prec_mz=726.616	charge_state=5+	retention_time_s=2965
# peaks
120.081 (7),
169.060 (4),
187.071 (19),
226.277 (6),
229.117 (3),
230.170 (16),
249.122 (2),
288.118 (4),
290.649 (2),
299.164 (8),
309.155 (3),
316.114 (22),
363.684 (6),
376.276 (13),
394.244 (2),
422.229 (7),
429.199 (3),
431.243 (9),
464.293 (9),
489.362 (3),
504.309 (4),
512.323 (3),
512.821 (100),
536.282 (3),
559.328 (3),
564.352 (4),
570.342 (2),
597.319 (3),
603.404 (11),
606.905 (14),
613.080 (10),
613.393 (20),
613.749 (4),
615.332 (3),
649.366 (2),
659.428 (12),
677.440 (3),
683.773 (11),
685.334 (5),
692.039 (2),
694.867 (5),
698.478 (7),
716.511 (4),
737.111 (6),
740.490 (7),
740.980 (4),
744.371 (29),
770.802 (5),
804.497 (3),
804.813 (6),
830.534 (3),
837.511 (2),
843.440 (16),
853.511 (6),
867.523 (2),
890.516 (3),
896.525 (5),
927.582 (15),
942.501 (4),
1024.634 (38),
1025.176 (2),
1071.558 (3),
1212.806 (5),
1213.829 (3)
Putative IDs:
* (tmt)-SNPSEVVEFTTC(cam)PDK(tmt)PGIPVK(tmt)PSVK(tmt), probability 0.99
PTMs: a TMT 6/10/11-plex tag on the N-terminus, carbamidomethylation on C12, a TMT 6/10/11-plex tag on K15, a TMT 6/10/11-plex tag on K21 and a TMT 6/10/11-plex tag on K25 | Intensity explained: 35% | Protein: Fibronectin type-III domain-containing protein 3A (FNDC3A, Q9Y2H6) | Position in protein: 549-573 | Organism: Homo sapiens | Neutral mass: 3628.044 Da | Residues whose order the peaks leave open: S1-N2, P3-S4, P13-D14, P16-I18, P19-K21, P22-V24
Interpreted peaks:
120.081  imm(F)
230.170  tag ion
376.276  y1
431.243  b2
570.342  PDK(tmt) internal
597.319  b4-H2O
606.905  y7^2
613.080  y11^3
615.332  b4
659.428  y4
683.773  y13^3
737.111  y14^3
740.490  y10^2
744.371  b5
770.802  y15^3
804.497  y16^3
843.440  b6
853.511  y17^3
896.525  y18^3
942.501  b7
1025.176  y13^2
1071.558  b8
1212.806  y7

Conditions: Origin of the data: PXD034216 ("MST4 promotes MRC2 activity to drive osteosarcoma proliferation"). Sample: Homo sapiens. Sample conditions: strain: SaOS-2; material: osteosarcoma cells; tmt mix: MST4 overexpression and empty vector control, three replicates each. Cleaved with trypsin. Spectra were recorded on Orbitrap Fusion using HCD fragmentation.